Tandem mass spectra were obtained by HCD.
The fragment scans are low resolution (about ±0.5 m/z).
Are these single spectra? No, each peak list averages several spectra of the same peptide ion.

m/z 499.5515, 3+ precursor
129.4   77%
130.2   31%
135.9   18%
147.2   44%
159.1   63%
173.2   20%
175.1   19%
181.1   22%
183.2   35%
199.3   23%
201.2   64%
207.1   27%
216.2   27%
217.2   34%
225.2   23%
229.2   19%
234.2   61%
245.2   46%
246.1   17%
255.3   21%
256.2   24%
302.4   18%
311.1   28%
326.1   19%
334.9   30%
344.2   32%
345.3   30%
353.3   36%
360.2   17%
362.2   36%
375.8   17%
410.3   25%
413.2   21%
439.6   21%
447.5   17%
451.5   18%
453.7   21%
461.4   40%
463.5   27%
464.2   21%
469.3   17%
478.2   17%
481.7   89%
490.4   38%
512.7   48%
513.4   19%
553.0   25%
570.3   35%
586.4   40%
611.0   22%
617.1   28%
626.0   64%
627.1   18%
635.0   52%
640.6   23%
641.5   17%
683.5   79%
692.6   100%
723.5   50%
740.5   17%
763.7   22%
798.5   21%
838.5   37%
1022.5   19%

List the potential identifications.
IDEDWDHSHQSK - very strong, 99%

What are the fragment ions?
mz,ion
147.2,y1
159.1,W immonium
201.2,a2
216.2,y2-H2O
229.2,b2
234.2,y2
362.2,y3
512.7,y8^2
570.3,y9^2
586.4,y5
635.0,y10^2
692.6,y11^2
723.5,y6
838.5,y7

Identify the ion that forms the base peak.
m/z 692.6 is due to y11^2, that is, the last 11 residues (DEDWDHSHQSK), charge 2+.